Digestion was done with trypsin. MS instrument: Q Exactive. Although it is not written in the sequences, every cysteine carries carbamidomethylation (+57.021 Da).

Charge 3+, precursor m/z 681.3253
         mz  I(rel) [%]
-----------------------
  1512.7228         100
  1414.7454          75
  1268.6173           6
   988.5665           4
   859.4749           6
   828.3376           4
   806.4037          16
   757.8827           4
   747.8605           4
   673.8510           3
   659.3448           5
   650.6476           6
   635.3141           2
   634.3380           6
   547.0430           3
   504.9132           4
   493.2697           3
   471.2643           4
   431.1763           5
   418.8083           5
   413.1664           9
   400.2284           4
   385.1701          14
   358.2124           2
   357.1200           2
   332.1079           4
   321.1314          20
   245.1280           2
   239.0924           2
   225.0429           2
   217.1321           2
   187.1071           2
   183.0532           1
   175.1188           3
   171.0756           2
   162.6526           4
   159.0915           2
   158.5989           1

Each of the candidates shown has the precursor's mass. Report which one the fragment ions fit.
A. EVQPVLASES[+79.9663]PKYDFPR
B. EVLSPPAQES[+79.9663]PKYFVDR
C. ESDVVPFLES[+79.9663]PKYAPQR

Answer: C
The matched b and y ions number 1 for A, 1 for B and 10 for C.

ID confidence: 99%
Peak identities:
y1: 175.1188
internal PF-28: 217.1321
internal PF: 245.1280
b3: 332.1079
internal PFL: 358.2124
y3: 400.2284
b4-18: 413.1664
b4: 431.1763
y4: 471.2643
y5: 634.3380
y11-98^2: 659.3448
y12-18^2: 747.8605
y13^2: 806.4037
y7: 859.4749
y10: 1268.6173
y12-98: 1414.7454
y12: 1512.7228